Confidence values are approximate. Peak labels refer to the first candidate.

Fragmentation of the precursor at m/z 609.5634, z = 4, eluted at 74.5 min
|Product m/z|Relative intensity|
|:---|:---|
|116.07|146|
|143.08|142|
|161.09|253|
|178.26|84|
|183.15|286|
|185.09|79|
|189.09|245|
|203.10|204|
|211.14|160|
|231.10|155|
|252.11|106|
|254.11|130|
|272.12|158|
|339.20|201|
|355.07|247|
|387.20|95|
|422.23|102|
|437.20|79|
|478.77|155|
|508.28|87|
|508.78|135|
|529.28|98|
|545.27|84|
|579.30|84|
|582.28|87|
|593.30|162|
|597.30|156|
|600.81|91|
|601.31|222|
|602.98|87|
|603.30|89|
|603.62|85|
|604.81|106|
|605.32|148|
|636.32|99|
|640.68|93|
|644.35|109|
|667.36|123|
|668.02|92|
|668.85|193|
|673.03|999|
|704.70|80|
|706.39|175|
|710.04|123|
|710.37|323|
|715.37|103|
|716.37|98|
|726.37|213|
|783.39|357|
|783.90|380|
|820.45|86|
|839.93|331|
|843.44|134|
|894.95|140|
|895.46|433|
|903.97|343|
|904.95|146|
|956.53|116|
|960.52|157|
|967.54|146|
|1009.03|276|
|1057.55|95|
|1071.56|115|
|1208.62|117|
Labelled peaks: y4 437.20; y5 +R 593.30; y6 +L 706.39; y7 +H 843.44; y7++ 422.23; y8 +L 956.53; y8++ 478.77; y9 +D 1071.56; y10 +H 1208.62; y10++ 604.81; y11++ +K 668.85; y12++ +N(deam) 726.37; y13++ +N 783.39; y14++ +L 839.93; y15++ +Q 903.97; y15+++ 602.98; y16++ +I 960.52; y16+++ 640.68; y17++ +P 1009.03; y17+++ 673.03; b2 +ST 189.09; y15-H2O++ 894.95; y15-NH3++ 895.46; b3-H2O 272.12; a2 161.09; p-NH3++++ 605.32; int(PI-CO) 183.15; int(TT-H2O) 185.09; int(TT) 203.10; int(PI) 211.14; int(TE) 231.10; int(PIQ) 339.20; y13++ isotope 783.90
Assignment: STTEPIQLNN(deam)KHDLHLRPGTY (highly likely); STTEPIQLN(deam)NKHDLHLRPGTY (less likely)
These differ only in where the modification sits.
PTMs: deamidation on N10; Formula: C106H167N31O35; Calculated monoisotopic mass: 2434.2241 Da; Precursor error: +0.2 ppm; Share of listed intensity explained: 65%; Bond coverage: 15 of 20; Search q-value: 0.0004; Measured neutral mass: 2434.224 Da

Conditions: Recorded for this sample: organism: Saccharomyces cerevisiae. The proteins were cleaved with trypsin. Fragmentation method: HCD.